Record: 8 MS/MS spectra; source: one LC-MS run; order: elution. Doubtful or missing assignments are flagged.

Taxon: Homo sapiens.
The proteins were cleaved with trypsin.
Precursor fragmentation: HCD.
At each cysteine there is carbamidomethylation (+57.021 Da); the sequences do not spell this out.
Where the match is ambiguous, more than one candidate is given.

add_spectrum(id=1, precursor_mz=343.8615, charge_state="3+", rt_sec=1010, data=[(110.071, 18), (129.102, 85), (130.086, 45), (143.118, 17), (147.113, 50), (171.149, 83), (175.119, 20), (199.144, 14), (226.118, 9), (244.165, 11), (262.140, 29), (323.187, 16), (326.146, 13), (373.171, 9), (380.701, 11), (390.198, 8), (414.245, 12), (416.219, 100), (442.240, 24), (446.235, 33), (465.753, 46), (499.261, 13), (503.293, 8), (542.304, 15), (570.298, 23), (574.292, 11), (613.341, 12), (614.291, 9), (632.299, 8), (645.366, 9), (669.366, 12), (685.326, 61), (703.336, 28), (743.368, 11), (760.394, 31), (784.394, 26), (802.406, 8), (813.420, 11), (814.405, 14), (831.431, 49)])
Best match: VVADRVQDK - firm
Chemical formula: C43H76N14O15
Mass error: +1.2 ppm
Bonds covered: 7 of 8
Organism: Homo sapiens
Stretches of unproven order: R5-V6
Peak annotations: 416.219 y7^2+; 129.102 y1-H2O; 171.149 a2; 147.113 y1; 831.431 y7; 465.753 y8^2+; 130.086 y1-NH3; 760.394 y6; 262.140 y2; 442.240 int. VADR; 323.187 y5^2+; 814.405 y7-NH3; 199.144 b2; 499.261 int. DRVQ; 743.368 y6-NH3; 813.420 y7-H2O; 380.701 y6^2+; 645.366 y5; 373.171 y3-NH3; 390.198 y3

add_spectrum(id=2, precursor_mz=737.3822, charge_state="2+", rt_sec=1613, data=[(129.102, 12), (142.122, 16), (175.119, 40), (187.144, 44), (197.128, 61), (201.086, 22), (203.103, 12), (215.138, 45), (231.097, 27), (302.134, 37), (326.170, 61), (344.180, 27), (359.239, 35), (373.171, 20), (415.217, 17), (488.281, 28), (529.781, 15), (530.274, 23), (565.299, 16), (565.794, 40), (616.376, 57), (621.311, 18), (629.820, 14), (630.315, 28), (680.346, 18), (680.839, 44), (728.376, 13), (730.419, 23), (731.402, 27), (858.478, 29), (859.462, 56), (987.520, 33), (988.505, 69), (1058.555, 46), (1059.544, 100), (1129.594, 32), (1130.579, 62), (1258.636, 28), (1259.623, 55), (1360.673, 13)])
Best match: LTEAAEQN[Deamidated]KEAIR - fair; or LTEAAEQ[Deamidated]NKEAIR - speculative
Positional isomers that this scan does not fully resolve.
Organism: Homo sapiens
Peak annotations under the best match: 1059.544 y9; 988.505 y8; 1130.579 y10; 197.128 b2-H2O; 326.170 b3-H2O; 616.376 y5; 859.462 y7; 1259.623 y11; 215.138 b2; 680.839 y12^2+; 187.144 a2; 175.119 y1; 565.794 y10^2+; 302.134 int. TEA; 359.239 y3; 630.315 y11^2+; 488.281 y4; 344.180 b3; 231.097 int. TE; 731.402 y6; 530.274 y9^2+; 201.086 int. EA; 373.171 int. N[Deamidated]KE; 621.311 y11-H2O^2+; 415.217 b4; 728.376 parent-H2O^2+; 1360.673 y12; 203.103 int. TE-CO

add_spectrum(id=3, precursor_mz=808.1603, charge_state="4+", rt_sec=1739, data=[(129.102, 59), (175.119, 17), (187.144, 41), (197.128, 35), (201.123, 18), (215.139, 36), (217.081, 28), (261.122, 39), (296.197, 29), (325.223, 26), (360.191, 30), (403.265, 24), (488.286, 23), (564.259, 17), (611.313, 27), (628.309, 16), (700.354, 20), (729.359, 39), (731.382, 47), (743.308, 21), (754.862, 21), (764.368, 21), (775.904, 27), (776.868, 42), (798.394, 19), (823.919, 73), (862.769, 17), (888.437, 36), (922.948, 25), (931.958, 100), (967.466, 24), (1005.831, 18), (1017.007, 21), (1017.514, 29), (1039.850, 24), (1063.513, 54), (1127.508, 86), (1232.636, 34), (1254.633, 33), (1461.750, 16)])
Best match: LTVENSPKQEAGISEGQGTAGEEEEKKKQK - good
Chemical formula: C134H225N39O53
Mass error: +0.3 ppm
Bonds covered: 10 of 29
Organism: Homo sapiens
Stretches of unproven order: L1-T2, V3-S6, P7-A11, G16-Q17, G18-A20, G21-K27, K28-K30
Peak annotations: 931.958 y17^2+; 823.919 y15^2+; 129.102 y1-H2O; 731.382 y13^2+; 187.144 a2; 215.139 b2; 888.437 y16^2+; 197.128 b2-H2O; 1232.636 y10; 1254.633 b12; 1017.514 y19^2+ isotope; 296.197 b3-H2O; 217.081 int. SE; 611.313 int. PKQEAG; 922.948 y17-H2O^2+; 403.265 y3; 1017.007 y19^2+; 201.123 int. TV; 1005.831 y28^3+; 862.769 y24^3+; 1461.750 y13

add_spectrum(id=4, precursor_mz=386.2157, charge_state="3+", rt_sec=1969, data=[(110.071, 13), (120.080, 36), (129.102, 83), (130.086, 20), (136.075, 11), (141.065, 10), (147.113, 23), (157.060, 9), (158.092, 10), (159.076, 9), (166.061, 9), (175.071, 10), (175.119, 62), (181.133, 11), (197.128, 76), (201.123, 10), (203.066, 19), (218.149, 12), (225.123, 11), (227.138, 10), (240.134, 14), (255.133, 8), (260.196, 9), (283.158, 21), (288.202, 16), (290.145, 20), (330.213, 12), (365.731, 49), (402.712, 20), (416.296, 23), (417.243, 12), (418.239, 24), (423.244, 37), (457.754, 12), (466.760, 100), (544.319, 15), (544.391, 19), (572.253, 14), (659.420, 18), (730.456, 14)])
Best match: [Gln->pyro-Glu]-QLSDADKLRK - firm
Chemical formula: C49H85N15O17
Mass error: +0.4 ppm
Bonds covered: 7 of 9
Organism: Homo sapiens
Stretches of unproven order: Q1-L2, L8-R9
Peak annotations: 466.760 y8^2+; 129.102 y1-H2O; 197.128 a2; 365.731 y6^2+; 423.244 y7^2+; 416.296 y3; 147.113 y1; 130.086 y1-NH3; 544.391 y4; 203.066 int. SD; 659.420 y5; 730.456 y6; 330.213 y5^2+; 457.754 y8-H2O^2+; 225.123 b2; 175.071 int. SD-CO; 201.123 int. LS

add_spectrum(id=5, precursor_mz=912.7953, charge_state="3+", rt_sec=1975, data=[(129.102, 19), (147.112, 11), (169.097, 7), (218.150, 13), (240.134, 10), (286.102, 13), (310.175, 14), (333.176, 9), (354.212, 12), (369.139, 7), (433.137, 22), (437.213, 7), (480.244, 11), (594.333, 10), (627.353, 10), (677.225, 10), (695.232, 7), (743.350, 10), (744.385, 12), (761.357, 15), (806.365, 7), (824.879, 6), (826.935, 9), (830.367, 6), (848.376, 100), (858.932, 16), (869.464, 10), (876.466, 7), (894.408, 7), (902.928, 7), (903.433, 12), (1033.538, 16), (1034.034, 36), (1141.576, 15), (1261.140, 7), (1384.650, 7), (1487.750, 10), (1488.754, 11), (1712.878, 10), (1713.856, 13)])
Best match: GSAPAASQPAGKPQ[Deamidated]PGPSTATGPQPAGPPR - tentative; or GSAPAASQ[Deamidated]PAGKPQPGPSTATGPQPAGPPR - speculative
Positional isomers that this scan does not fully resolve.
Peak annotations under the best match: 1034.034 y22^2+; 1141.576 y24^2+; 1713.856 y18; 744.385 y16^2+; 354.212 int. PAGK; 1488.754 y16 isotope; 594.333 y6; 240.134 int. APA; 1487.750 y16; 1261.140 y27^2+; 437.213 b6-H2O; 876.466 y9

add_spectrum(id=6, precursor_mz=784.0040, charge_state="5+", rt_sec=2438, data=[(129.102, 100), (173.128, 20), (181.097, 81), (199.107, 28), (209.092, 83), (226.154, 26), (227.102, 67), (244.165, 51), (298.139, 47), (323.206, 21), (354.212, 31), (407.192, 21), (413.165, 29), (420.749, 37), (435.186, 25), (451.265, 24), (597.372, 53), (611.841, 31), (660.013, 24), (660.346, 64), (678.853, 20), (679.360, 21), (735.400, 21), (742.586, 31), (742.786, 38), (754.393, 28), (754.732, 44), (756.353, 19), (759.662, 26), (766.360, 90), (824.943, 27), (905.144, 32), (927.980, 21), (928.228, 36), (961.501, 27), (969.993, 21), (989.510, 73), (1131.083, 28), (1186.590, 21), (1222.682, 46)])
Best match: [Gln->pyro-Glu]-QPPEADSLSKPAPPKEPSVPSEQDKAPVADDKPKQPK - good
Chemical formula: C172H275N45O59
Mass error: -1.7 ppm
Bonds covered: 8 of 36
Organism: Homo sapiens
Stretches of unproven order: Q1-P2, P3-E4, A5-E16, P17-V19, P20-A26, P27-D30, D31-K32, P33-Q35, P36-K37
Peak annotations: 129.102 y1-H2O; 209.092 b2; 181.097 a2; 989.510 y18^2+; 227.102 int. PE; 597.372 y5; 244.165 y2; 298.139 int. PEA; 1222.682 y11; 754.732 y21^3+ isotope; 420.749 y7^2+; 611.841 y11^2+; 354.212 y3-H2O; 413.165 int. PEAD; 199.107 int. PE-CO; 754.393 y21^3+; 1131.083 y21^2+; 226.154 y2-H2O; 435.186 b4; 660.013 y18^3+; 451.265 int. PKQP; 323.206 int. PPK; 969.993 b19^2+; 407.192 a4

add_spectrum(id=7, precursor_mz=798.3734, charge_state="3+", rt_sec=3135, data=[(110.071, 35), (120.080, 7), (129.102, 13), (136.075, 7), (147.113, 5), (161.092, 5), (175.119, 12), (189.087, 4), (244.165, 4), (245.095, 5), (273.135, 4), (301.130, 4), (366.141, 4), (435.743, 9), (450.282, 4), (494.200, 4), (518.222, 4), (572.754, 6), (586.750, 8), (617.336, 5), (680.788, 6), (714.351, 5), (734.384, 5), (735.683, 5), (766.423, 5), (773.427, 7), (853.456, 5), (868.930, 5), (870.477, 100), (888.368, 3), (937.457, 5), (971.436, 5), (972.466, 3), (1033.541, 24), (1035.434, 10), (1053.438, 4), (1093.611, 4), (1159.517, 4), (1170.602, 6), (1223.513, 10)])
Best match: TSPM[Oxidation]SHSFANFHYPGVQNLSR - good
Chemical formula: C105H153N31O32S
Mass error: -1.5 ppm
Bonds covered: 9 of 20
Organism: Homo sapiens
Stretches of unproven order: T1-S2, P3-S5, S7-F11, G15-V16, Q17-S20
Peak annotations: 870.477 y8; 110.071 imm(H); 1033.541 y9; 175.119 y1; 1223.513 b11; 435.743 y8^2+; 136.075 imm(Y); 120.080 imm(F); 773.427 y7; 1170.602 y10; 680.788 b12^2+; 868.930 y15^2+; 161.092 a2; 245.095 int. PM[Oxidation]; 937.457 y16^2+; 735.683 y19^3+; 853.456 y8-NH3; 617.336 y5; 301.130 int. HY; 273.135 int. HY-CO; 189.087 b2; 1159.517 b11-CH4SO; 972.466 y17-NH3^2+

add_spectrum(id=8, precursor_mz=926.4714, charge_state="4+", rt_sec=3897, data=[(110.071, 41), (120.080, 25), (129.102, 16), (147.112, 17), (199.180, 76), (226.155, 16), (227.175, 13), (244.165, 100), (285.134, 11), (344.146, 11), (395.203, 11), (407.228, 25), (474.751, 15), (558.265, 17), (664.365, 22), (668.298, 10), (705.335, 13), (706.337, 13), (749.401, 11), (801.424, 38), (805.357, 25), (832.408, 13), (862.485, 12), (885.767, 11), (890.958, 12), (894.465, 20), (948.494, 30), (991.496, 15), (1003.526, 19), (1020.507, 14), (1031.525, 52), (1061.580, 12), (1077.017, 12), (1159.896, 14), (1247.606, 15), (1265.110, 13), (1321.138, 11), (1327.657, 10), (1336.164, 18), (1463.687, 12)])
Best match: LISEQVSHHPPISAFHAEGLNNDFIFHGSIYPK isolated at M+1 - good
Chemical formula: C171H249N45O48
Bonds covered: 12 of 32
Organism: Homo sapiens
Stretches of unproven order: S3-H8, P10-H16, A17-D23, G28-I30
Peak annotations: 244.165 y2; 199.180 a2; 1031.525 b9; 110.071 imm(H); 801.424 y7; 948.494 y8; 407.228 y3; 120.080 imm(F); 664.365 y6; 894.465 b8; 1003.526 a9; 1336.164 y24^2+; 147.112 y1; 226.155 y2-H2O; 129.102 y1-H2O; 1247.606 b23^2+; 474.751 y8^2+; 227.175 b2; 890.958 b16^2+; 1061.580 y9; 395.203 int. HGSI; 1321.138 b24^2+; 285.134 int. FH; 1327.657 y24-NH3^2+